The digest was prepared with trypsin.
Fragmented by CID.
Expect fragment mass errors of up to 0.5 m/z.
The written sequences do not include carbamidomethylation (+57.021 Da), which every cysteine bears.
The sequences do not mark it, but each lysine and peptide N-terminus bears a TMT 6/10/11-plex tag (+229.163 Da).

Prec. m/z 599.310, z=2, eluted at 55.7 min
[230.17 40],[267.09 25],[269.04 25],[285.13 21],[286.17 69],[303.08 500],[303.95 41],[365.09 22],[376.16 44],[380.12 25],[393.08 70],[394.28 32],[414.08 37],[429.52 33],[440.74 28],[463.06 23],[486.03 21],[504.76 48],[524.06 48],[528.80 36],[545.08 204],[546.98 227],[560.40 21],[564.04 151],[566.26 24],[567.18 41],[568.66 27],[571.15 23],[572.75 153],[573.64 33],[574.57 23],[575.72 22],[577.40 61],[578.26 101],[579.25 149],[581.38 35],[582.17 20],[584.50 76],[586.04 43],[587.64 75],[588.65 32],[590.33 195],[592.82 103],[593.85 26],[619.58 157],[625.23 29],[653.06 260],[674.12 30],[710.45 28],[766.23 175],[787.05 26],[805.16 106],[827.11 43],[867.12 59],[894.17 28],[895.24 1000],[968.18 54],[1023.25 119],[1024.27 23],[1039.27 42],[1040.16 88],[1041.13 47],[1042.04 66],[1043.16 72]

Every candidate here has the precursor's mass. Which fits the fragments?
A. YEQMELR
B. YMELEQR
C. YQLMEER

B, peptide YMELEQR. b and y ions matched to peaks: 3 for A, 10 for B and 6 for C.

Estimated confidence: 98%
Ions assigned: 303.08 (y2 +QR), 545.08 (y4 +LE), 674.12 (y5 +E), 805.16 (y6 +M), 393.08 (b1 +Y), 524.06 (b2 +M), 653.06 (b3 +E), 766.23 (b4 +L), 895.24 (b5 +E), 1023.25 (b6 +Q), 414.08 (y3-H2O), 365.09 (a1), 625.23 (a3), 590.33 (p-H2O 2+), 1024.27 (b6 isotope)